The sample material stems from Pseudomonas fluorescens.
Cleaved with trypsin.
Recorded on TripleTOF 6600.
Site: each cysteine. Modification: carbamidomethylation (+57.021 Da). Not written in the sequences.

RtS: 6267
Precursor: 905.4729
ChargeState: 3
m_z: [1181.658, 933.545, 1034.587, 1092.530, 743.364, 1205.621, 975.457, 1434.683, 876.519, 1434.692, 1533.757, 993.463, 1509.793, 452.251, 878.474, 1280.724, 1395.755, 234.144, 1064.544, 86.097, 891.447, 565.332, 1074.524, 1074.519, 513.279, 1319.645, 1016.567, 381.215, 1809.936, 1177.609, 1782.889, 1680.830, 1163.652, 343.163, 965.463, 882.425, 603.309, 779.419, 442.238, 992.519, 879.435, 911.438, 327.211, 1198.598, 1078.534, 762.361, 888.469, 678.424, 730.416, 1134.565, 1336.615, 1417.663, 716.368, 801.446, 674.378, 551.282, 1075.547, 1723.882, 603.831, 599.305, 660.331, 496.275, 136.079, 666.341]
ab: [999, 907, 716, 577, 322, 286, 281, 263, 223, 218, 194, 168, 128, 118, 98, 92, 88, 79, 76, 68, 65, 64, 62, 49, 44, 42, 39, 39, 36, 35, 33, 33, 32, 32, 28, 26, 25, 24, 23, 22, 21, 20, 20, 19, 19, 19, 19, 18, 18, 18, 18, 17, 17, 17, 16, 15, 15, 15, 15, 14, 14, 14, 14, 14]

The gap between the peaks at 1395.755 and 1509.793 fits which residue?
The spacing comes out at 114.038. That corresponds to asparagine (N), residue mass 114.043.

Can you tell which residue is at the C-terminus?
Lysine, i.e. K.

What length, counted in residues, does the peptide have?
It contains 25 residues.

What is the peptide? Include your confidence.
RAVADTEYSVLNDVFTGPTLIAFSK (99%)

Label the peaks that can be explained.
mz,ion
1181.658,y11
933.545,y9
1034.587,y10
1092.530,b10
743.364,b7
1205.621,b11
975.457,b9-H2O
1434.683,b13
876.519,y8
1533.757,b14
993.463,b9
1509.793,y14
452.251,y4
1280.724,y12
1395.755,y13
234.144,y2
86.097,imm L/I
891.447,b16²⁺
565.332,y5
1074.519,b10-H2O
513.279,b5
1319.645,b12
1016.567,y10-H2O
381.215,y3
1680.830,b15
1163.652,y11-H2O
343.163,int(LND)
965.463,a9
882.425,b16-H2O²⁺
603.309,b11²⁺
911.438,b17-NH3²⁺
327.211,b3
678.424,y6
1417.663,b13-NH3
1075.547,b20²⁺
660.331,b12²⁺

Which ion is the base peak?
m/z 1181.658 is y11: the last 11 residues (FTGPTLIAFSK), charge 1+.

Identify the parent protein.
Large ribosomal subunit protein uL10 (rplJ, A0A075PBS9), residues 62 to 86.

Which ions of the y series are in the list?
y2, y3, y4, y5, y6, y8, y9, y10, y11, y12, y13 and y14.